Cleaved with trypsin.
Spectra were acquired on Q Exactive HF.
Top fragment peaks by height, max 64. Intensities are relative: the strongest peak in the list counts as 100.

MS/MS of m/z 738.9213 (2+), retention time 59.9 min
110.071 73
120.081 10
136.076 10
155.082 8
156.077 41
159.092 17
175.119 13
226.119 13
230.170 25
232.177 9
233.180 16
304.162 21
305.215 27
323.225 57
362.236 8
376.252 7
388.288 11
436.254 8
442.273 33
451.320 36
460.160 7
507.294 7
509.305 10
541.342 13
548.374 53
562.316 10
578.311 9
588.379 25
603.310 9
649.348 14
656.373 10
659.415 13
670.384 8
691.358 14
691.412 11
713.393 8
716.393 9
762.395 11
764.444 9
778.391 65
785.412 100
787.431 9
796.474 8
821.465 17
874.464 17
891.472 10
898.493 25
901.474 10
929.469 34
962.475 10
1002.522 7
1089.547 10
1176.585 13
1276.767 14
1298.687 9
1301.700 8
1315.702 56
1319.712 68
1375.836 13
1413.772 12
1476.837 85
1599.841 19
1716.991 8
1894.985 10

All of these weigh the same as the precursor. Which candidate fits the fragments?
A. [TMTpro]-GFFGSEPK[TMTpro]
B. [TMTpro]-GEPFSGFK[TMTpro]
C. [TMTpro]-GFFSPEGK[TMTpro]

[TMTpro]-GFFGSEPK[TMTpro], labeled A.

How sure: confident
Peaks accounted for: 120.081: imm(F) | 305.215: whole tag | 362.236: b(1) | 451.320: y(1) | 509.305: b(2) | 548.374: y(2) | 656.373: b(3) | 713.393: b(4) | 764.444: y(4) | 821.465: y(5) | 901.474: a(6) | 929.469: b(6) | 1476.837: prec